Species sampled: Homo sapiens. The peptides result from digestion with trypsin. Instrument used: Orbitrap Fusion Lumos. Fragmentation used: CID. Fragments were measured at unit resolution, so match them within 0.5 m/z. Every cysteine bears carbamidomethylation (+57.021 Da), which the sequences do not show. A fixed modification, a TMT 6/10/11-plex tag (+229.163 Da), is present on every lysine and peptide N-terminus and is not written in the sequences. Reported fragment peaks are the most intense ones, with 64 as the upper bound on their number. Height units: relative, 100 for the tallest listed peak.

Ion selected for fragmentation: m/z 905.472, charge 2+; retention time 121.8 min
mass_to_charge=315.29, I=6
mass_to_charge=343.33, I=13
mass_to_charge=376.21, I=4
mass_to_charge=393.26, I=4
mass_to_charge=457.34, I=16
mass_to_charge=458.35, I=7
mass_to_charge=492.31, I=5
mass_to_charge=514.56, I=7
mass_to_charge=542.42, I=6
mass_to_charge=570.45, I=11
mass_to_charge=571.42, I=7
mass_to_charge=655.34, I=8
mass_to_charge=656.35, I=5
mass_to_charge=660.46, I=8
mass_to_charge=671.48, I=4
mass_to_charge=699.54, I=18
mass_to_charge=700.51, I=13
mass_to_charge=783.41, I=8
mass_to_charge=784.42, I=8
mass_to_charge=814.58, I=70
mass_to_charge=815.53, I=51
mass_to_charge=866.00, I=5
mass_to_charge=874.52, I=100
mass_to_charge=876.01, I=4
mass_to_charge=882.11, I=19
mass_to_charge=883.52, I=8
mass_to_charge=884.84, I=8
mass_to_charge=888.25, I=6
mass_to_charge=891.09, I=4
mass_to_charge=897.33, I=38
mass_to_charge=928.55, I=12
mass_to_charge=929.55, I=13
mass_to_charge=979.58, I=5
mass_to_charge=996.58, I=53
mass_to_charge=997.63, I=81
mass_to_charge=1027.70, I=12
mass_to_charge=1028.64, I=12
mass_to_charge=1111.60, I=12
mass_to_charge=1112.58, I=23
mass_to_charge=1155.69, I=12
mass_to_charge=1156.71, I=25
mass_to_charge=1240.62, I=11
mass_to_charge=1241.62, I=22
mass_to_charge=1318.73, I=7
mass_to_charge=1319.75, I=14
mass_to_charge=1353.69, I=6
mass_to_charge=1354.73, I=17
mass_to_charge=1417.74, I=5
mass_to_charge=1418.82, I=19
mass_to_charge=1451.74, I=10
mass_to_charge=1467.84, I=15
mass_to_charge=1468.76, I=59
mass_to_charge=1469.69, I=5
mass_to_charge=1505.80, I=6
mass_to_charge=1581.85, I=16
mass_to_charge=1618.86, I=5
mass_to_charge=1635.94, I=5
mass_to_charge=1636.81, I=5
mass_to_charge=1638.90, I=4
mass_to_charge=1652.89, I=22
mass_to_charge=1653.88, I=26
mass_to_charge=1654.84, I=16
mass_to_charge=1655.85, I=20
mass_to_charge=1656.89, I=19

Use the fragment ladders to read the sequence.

Taking the precursor at m/z 905.472 with its charge of 2+, we get a neutral mass of 1808.929 Da.

y series | from C-terminus | start H2O + H+ (19.018):
y 393.26: +374.24 = an unassigned stretch
y 492.31: +99.05 = V
y 655.34: +163.03 = Y
y 783.41: +128.07 = Q
y 996.58: +213.17 = a gap (could be G + R, or N + V, in either order)
y 1111.60: +115.02 = D
y 1240.62: +129.02 = E
y 1353.69: +113.07 = L/I
y 1467.84: +114.15 = N
Intact peptide (MH+) less the final y ion: 342.10 = L/I with the terminal +229.16

Starting from a proton (1.007), the b series reads from the N-terminus:
b1 343.33: +342.32 = L/I with the terminal +229.16
b2 457.34: +114.01 = N
b3 570.45: +113.11 = L/I
b4 699.54: +129.09 = E
b5 814.58: +115.04 = D
b6 928.55: +113.97 = N
b7 1027.70: +99.15 = V
b8 1155.69: +127.99 = Q
b9 1318.73: +163.04 = Y
b10 1417.74: +99.01 = V
b12 1635.94: +218.20 = a gap (could be A + F, or A + M(+15.99), or M + S, in either order)
From the last b ion to the whole peptide (MH+, less water): 155.99 = R

Putting the steps together: LNLEDNVQYV[218.20 Da]R. This is not a full sequence. L stands for leucine or isoleucine, which have the same mass.

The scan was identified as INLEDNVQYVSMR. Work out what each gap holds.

218.20 Da is SM, whose residues add up to 218.073.
Whole peptide: calculated 1808.929 Da, measured 1808.929.

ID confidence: near certain, 99%
Fragment annotation: 315.29 a1 | 343.33 b1 | 376.21 y3-NH3 | 393.26 y3 | 457.34 b2 | 492.31 y4 | 542.42 a3 | 570.45 b3 | 655.34 y5 | 671.48 a4 | 699.54 b4 | 783.41 y6 | 814.58 b5 | 928.55 b6 | 979.58 y8-NH3 | 996.58 y8 | 1027.70 b7 | 1111.60 y9 | 1155.69 b8 | 1240.62 y10 | 1318.73 b9 | 1353.69 y11 | 1417.74 b10 | 1467.84 y12 | 1618.86 b12-NH3 | 1635.94 b12 | 1636.81 b12 isotope